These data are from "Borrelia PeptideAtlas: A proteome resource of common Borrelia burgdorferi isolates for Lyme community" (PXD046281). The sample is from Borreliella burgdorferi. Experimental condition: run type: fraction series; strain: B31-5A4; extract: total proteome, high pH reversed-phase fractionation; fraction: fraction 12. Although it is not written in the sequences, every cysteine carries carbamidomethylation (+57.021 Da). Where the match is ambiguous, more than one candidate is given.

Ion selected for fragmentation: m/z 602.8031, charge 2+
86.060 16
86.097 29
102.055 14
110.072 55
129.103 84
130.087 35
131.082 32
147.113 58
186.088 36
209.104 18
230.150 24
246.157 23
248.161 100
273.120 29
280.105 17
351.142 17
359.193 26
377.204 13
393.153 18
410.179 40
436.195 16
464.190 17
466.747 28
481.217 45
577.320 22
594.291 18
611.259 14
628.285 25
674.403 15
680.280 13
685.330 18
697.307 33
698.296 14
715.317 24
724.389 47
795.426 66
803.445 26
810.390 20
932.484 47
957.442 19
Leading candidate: unassigned